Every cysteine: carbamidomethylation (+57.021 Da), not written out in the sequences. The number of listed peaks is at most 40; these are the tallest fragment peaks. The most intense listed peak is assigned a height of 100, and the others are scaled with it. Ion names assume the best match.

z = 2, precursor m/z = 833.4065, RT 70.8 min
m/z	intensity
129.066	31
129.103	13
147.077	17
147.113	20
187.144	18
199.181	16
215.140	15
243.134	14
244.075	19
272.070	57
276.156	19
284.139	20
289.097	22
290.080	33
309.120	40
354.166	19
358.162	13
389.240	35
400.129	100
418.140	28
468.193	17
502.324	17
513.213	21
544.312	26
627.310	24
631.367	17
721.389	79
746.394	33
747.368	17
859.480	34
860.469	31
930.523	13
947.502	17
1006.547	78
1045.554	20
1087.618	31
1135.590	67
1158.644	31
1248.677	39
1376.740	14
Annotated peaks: {"147.113": "y1", "276.156": "y2", "389.240": "y3", "502.324": "y4", "631.367": "y5", "746.394": "y6", "859.480": "y7", "1006.547": "y8", "1135.590": "y9", "1248.677": "y10", "1376.740": "y11", "290.080": "b2", "418.140": "b3", "129.103": "y1-H2O", "272.070": "b2-H2O", "400.129": "b3-H2O", "513.213": "b4-H2O", "215.140": "LE-CO internal", "243.134": "LE internal", "289.097": "CQ internal", "358.162": "LDE internal", "860.469": "y7 isotope"}
Potential peptides:
1) ECQLEFLDEILEK (confidence 99%)
Modifications: only the fixed ones | Calculated mass: 1664.7967 Da | Explained intensity: 61% | Bonds covered: 11 of 12 | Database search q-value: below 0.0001 | Stretches of unproven order: E1-C2

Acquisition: The biological material was derived from Photorhabdus laumondii. Digest: trypsin. Recorded on Q Exactive.